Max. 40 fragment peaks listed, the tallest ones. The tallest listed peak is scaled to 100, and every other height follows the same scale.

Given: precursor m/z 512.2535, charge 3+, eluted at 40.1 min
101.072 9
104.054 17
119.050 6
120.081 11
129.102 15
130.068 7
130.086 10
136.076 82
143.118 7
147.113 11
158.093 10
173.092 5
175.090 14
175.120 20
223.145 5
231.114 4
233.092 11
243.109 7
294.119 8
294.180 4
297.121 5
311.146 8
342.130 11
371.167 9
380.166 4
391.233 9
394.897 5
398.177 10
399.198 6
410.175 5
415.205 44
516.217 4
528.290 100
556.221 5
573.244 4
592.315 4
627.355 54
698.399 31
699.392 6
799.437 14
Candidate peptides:
1. MAQNAGYTAVISH(ox)R (confidence 0.75)
Measured neutral mass: 1533.739 Da
Fragment ions: 528.290 y4, 136.076 imm(Y), 627.355 y5, 415.205 y3, 698.399 y6, 175.120 y1, 104.054 imm(M), 175.090 a2, 799.437 y7, 398.177 y3-NH3, 158.093 y1-NH3, 371.167 int(QNAG), 101.072 imm(Q), 311.146 y2-NH3, 243.109 int(QN), 556.221 b6-NH3, 173.092 int(TA), 573.244 b6, 516.217 b5

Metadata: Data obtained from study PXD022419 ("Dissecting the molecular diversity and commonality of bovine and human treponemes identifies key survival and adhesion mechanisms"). Experimental condition: material: cell pellet. Peptides were generated by digestion with trypsin. Acquired on Q Exactive.